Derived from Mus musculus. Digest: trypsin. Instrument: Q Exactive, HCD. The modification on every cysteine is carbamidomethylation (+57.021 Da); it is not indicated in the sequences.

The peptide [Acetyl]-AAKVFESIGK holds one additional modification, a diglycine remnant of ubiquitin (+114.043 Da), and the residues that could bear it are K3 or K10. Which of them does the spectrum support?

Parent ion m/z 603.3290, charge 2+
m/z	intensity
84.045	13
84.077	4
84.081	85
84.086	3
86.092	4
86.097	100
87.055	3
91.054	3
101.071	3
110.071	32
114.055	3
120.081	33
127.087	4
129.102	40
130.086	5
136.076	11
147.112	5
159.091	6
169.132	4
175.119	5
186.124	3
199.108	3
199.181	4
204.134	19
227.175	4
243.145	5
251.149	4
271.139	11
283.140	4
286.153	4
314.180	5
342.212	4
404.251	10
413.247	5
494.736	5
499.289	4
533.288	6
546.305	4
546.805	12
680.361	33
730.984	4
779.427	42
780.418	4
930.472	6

y2 at 204.134, y6 at 680.361 and y7 at 779.427 can be explained by K3 but not by K10. The residue carrying it is K3: [Acetyl]-AAK[GG]VFESIGK.

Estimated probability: 0.99
Fragment assignments: imm. E-H2O 84.05 | imm. K-NH3 84.08 | imm. L/I 86.10 | b1 114.06 | imm. F 120.08 | y1-H2O 129.10 | y1-NH3 130.09 | y1 147.11 | y2-H2O 186.12 | y2 204.13 | int(AK[GG]) 314.18 | int(K[GG]V) 342.21 | y4 404.25 | int(AK[GG]V) 413.25 | y5 533.29 | y9²⁺ 546.81 | y6 680.36 | y7 779.43